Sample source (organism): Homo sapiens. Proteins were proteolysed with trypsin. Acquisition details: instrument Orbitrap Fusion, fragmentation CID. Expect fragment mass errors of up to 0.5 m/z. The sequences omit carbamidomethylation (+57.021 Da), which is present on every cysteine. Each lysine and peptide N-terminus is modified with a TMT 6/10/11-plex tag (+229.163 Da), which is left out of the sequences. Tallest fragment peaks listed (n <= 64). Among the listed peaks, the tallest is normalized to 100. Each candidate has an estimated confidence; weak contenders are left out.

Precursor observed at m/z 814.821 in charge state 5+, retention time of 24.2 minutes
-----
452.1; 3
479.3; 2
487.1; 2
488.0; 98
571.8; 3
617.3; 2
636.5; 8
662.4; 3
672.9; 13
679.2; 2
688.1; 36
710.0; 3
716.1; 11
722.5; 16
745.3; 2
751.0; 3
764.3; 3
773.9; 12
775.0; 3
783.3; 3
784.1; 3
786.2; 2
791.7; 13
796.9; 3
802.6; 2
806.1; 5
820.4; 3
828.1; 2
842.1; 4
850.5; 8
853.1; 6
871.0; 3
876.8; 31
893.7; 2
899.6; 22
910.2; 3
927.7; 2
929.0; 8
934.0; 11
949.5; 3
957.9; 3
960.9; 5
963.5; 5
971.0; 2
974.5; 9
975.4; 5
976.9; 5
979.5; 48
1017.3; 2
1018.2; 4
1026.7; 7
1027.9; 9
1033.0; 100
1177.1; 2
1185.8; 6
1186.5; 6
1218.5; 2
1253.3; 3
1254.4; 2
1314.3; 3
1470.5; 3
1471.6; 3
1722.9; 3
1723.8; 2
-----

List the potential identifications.
1. QGSKDPAEGDGAQPEETPRDGDKPEETQGK (confidence 0.99)

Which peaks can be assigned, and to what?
{"b5++": 488.0, "b8++": 636.5, "y4": 662.4, "y8++": 688.1, "y15+++": 716.1, "b10++": 722.5, "b11++": 751.0, "y10++": 773.9, "b13++": 850.5, "y20+++": 876.8, "y22+++": 934.0, "b15++": 963.5, "b5": 974.5, "b5 13C": 975.4, "b16++": 1027.9, "y25+++": 1033.0, "y20++": 1314.3}